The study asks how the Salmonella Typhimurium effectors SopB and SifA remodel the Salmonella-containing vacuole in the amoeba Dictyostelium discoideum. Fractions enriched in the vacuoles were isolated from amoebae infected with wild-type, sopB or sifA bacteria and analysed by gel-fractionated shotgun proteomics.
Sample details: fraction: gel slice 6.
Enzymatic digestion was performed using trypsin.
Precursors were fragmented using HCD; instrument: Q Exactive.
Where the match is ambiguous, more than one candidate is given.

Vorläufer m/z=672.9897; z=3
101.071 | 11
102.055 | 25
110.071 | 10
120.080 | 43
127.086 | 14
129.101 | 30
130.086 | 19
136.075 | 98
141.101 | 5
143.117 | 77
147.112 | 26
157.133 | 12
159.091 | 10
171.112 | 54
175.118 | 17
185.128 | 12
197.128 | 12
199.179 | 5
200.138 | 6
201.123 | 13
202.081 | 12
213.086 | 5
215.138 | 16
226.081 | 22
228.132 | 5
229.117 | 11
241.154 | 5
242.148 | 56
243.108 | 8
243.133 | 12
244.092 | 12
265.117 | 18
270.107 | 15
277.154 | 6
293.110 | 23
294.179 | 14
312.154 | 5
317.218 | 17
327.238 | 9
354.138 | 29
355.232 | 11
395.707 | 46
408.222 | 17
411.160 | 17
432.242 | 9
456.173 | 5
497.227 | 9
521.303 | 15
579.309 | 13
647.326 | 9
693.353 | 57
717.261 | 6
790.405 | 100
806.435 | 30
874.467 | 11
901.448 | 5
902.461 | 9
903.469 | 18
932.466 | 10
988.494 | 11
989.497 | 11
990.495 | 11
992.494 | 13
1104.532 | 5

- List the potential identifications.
  - AVALYEYSSNEPGDINFK: 0.99

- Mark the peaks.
  147.112 y1 | 294.179 y2 | 408.222 y3 | 521.303 y4 | 693.353 y6 | 790.405 y7 | 395.707 y7++ | 171.112 b2 | 242.148 b3 | 355.232 b4 | 129.101 y1-H2O | 130.086 y1-NH3 | 277.154 y2-NH3 | 143.117 a2 | 327.238 a4 | 157.133 int(AL-CO) | 185.128 int(AL) | 200.138 int(IN-CO) | 201.123 int(DI-CO) | 202.081 int(SN) | 226.081 int(NE-H2O) | 228.132 int(IN) | 229.117 int(DI) | 244.092 int(NE) | 265.117 int(YE-CO) | 270.107 int(PGD) | 293.110 int(YE) | 456.173 int(YEY) | 102.055 imm E | 120.080 imm F | 136.075 imm Y

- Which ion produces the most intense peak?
  The signal at m/z 790.405 is annotated y7: the last 7 residues (PGDINFK), charge 1+.

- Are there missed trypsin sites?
  It has none.